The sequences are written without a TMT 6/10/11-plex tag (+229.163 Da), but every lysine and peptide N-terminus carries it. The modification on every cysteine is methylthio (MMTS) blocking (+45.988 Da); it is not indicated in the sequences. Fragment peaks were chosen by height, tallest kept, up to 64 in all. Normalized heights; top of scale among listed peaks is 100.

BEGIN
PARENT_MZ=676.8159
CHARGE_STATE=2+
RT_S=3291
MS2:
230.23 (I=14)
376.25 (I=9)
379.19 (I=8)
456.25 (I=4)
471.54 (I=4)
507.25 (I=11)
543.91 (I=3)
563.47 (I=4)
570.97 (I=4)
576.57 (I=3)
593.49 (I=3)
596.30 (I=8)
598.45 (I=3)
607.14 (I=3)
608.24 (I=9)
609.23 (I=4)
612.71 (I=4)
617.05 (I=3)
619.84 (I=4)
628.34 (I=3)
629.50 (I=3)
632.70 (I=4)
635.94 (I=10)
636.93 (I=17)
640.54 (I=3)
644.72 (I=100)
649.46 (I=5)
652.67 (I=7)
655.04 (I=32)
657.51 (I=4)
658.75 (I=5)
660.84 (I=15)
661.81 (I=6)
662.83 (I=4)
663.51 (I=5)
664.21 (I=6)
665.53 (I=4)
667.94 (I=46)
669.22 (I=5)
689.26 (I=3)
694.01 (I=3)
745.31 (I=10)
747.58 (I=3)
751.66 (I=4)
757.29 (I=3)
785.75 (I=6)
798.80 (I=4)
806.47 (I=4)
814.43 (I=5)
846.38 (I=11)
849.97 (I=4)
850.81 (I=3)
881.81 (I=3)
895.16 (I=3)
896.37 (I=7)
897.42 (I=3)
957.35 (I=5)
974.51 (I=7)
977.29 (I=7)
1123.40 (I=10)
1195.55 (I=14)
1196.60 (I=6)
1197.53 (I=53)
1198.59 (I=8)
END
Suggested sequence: CQTCGYK
Reliability: 99%
Modified residues: only the fixed ones
Mass error: +0.7 ppm
Explained intensity: 24%
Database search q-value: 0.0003
Marked peaks:
- 376.25: y_1
- 379.19: b_1
- 507.25: b_2
- 596.30: y_3
- 608.24: b_3
- 609.23: b_3 M+1
- 667.94: p-H2O++
- 745.31: y_4
- 757.29: b_4
- 846.38: y_5
- 957.35: y_6-NH3
- 974.51: y_6
- 977.29: b_6

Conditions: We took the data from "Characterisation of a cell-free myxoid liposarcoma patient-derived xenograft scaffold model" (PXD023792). In terms of species, the sample is from Homo sapiens. The sample: material: decellularised tumour scaffold; clinical group: myxoid liposarcoma. Peptides were generated by digestion with trypsin. Instrument: Orbitrap Fusion (fragmentation by CID). Fragment m/z values are accurate only to about 0.5.